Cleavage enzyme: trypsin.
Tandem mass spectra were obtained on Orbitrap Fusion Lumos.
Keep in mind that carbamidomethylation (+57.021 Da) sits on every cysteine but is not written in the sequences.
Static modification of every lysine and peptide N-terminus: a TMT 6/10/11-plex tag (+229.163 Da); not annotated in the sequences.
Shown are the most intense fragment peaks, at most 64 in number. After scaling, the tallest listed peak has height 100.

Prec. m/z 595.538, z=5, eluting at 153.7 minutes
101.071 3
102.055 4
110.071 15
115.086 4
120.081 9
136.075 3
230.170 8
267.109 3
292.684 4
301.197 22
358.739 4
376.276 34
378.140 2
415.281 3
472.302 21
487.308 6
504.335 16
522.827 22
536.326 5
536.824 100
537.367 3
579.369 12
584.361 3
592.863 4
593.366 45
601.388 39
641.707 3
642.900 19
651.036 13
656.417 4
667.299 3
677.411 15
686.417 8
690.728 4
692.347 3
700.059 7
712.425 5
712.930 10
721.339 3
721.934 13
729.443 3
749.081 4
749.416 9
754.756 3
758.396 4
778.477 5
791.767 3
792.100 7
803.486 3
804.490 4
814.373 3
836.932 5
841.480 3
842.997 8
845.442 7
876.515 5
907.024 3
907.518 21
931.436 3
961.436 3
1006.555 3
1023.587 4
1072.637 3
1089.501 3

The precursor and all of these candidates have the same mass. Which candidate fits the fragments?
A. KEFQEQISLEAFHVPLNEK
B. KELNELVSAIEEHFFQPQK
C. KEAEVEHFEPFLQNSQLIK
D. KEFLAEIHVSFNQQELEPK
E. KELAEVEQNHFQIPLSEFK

B, i.e. KELNELVSAIEEHFFQPQK. Matched b and y ion counts: 2 for A, 24 for B, 2 for C, 2 for D and 3 for E.

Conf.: 99%
Ions assigned: 376.276 [y1] | 504.335 [y2] | 601.388 [y3] | 301.197 [y3++] | 729.443 [y4] | 876.515 [y5] | 1023.587 [y6] | 845.442 [y12++] | 358.739 [b2++] | 415.281 [b3++] | 472.302 [b4++] | 1072.637 [b5] | 536.824 [b5++] | 593.366 [b6++] | 642.900 [b7++] | 686.417 [b8++] | 721.934 [b9++] | 778.477 [b10++] | 842.997 [b11++] | 907.518 [b12++] | 651.036 [b13+++] | 700.059 [b14+++] | 749.081 [b15+++] | 791.767 [b16+++] | 487.308 [y2-NH3] | 584.361 [y3-NH3] | 292.684 [y3-NH3++] | 712.425 [y4-NH3] | 1006.555 [y6-NH3] | 836.932 [y12-NH3++] | 677.411 [b8-H2O++] | 712.930 [b9-H2O++] | 267.109 [int EH] | 101.071 [immonium Q] | 102.055 [immonium E] | 110.071 [immonium H] | 120.081 [immonium F] | 230.170 [intact tag] | 749.416 [b15+++ M+1]